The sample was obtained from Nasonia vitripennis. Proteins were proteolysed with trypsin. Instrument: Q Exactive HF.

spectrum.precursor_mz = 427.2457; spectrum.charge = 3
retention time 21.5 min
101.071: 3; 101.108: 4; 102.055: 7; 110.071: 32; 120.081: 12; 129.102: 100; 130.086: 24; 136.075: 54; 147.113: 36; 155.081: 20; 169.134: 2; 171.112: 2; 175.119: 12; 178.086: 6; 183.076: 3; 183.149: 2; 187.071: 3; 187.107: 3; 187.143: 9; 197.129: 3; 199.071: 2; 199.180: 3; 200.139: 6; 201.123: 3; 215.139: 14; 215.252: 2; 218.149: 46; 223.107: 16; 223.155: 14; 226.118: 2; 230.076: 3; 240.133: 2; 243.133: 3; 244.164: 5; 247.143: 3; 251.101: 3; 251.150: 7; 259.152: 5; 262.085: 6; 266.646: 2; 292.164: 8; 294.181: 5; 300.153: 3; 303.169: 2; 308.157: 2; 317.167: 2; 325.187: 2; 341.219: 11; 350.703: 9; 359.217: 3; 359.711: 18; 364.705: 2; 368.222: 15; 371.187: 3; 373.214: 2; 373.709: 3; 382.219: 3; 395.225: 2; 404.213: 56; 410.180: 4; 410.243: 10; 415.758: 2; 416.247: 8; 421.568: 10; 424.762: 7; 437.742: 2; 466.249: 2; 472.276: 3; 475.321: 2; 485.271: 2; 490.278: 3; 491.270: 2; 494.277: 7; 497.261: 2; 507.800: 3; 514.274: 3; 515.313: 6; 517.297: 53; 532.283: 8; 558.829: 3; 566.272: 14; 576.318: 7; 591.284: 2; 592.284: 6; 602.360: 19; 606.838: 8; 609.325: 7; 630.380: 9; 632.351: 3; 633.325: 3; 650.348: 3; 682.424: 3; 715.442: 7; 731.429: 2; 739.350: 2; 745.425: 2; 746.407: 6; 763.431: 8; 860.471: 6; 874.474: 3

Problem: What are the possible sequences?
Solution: KYKETLLGEAK
Reliability: 99%

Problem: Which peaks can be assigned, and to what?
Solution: 147.113 y(1) | 218.149 y(2) | 404.213 y(4) | 517.297 y(5) | 259.152 y(5)(2+) | 630.380 y(6) | 731.429 y(7) | 860.471 y(8) | 576.318 y(10)(2+) | 292.164 b(2) | 650.348 b(5) | 763.431 b(6) | 382.219 b(6)(2+) | 129.102 y(1)-18 | 130.086 y(1)-17 | 200.139 y(2)-18 | 201.123 y(2)-17 | 633.325 b(5)-17 | 317.167 b(5)-17(2+) | 745.425 b(6)-18 | 746.407 b(6)-17 | 373.214 b(6)-18(2+) | 373.709 b(6)-17(2+) | 101.108 a(1) | 421.568 precursor-17(3+) | 171.112 int. LG | 187.071 int. GE | 187.143 int. TL-28 | 197.129 int. TL-18 | 215.139 int. TL | 300.153 int. LGE | 472.276 int. KETL | 102.055 immonium E | 136.075 immonium Y